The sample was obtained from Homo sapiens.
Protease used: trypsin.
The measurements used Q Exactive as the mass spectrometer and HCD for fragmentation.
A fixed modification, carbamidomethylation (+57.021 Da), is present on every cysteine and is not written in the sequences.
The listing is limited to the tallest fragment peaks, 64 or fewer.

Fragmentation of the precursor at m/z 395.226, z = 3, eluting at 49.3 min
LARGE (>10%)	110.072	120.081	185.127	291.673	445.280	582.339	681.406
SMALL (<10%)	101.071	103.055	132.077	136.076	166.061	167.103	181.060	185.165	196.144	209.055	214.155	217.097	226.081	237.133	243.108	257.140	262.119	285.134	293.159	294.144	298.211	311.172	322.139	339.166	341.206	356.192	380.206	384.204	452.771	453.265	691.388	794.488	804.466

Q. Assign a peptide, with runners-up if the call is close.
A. FNQLVHFLR[+10.0083]
Confidence: near certain
Could also be: none

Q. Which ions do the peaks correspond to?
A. Imm-Q 101.071; Imm-H 110.072; Imm-F 120.081; y1 185.127; internal VH 237.133; internal NQ 243.108; internal HF-CO 257.140; b2 262.119; internal HF 285.134; y4++ 291.673; y2 298.211; y5++ 341.206; internal NQL 356.192; internal VHF 384.204; y3 445.280; y7-NH3++ 453.265; y4 582.339; y5 681.406; y6 794.488